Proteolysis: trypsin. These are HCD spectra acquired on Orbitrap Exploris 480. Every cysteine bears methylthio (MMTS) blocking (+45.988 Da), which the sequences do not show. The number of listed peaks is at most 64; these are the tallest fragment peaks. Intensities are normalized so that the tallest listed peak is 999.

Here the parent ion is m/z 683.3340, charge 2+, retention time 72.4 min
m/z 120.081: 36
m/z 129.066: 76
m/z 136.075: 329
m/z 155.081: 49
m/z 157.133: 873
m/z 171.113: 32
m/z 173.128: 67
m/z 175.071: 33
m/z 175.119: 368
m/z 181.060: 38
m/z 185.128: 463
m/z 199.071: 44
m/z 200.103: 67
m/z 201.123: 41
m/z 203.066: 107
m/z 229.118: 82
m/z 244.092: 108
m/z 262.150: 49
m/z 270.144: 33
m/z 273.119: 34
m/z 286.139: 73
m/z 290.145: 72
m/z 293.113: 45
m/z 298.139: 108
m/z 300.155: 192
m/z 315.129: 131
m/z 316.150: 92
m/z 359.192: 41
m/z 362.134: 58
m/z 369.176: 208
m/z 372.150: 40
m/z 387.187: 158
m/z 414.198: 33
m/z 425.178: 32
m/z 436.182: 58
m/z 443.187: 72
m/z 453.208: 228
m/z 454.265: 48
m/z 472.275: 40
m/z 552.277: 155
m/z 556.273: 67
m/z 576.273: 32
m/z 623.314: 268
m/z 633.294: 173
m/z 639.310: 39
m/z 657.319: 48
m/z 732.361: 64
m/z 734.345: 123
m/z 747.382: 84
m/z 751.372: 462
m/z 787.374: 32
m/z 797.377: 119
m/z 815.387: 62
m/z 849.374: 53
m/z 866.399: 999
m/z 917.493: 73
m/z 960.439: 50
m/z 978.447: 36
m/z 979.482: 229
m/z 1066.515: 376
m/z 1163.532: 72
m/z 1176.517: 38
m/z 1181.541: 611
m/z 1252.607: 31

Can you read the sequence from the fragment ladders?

Precursor at m/z 683.3340 and 2+, hence neutral mass 1364.653 Da.

From the C-terminus, the y series, with water plus one proton (19.018) as its origin:
y1 175.119: +156.101 = R
y2 290.145: +115.026 = D
y3 453.208: +163.063 = Y
y4 552.277: +99.069 = V
y5 623.314: +71.037 = A
y6 751.372: +128.058 = Q
y7 866.399: +115.027 = D
y8 979.482: +113.083 = L/I
y9 1066.515: +87.033 = S
y10 1181.541: +115.026 = D
Mass difference, last y ion to MH+: 184.12 = a gap, perhaps A + L/I

Take a proton (1.007) as the start and read the b series from the N-terminus:
b2 185.128: +184.121 = a gap, perhaps A + L/I
b3 300.155: +115.027 = D
b4 387.187: +87.032 = S

These singly charged ions give only part of the sequence: <gap 184.121>DSLDQAVYDR. L stands for leucine or isoleucine, which have the same mass.

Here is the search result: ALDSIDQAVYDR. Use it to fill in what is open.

AL accounts for the 184.121 gap (calc. 184.121).
Peptide mass: 1364.657 Da (calculated).

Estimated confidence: very high
Fragment ions: 136.075 Y immonium; 157.133 a2; 171.113 AV internal; 173.128 SI-CO internal; 175.071 DS-CO internal; 175.119 y1; 185.128 b2; 200.103 QA internal; 201.123 SI internal; 203.066 DS internal; 229.118 LD internal; 244.092 DQ internal; 273.119 y2-NH3; 290.145 y2; 298.139 LDS-H2O internal; 300.155 b3; 315.129 DQA internal; 316.150 LDS internal; 359.192 a4; 369.176 b4-H2O; 387.187 b4; 414.198 DQAV internal; 436.182 y3-NH3; 453.208 y3; 552.277 y4; 623.314 y5; 734.345 y6-NH3; 751.372 y6; 849.374 y7-NH3; 866.399 y7; 979.482 y8; 1066.515 y9; 1163.532 y10-H2O; 1181.541 y10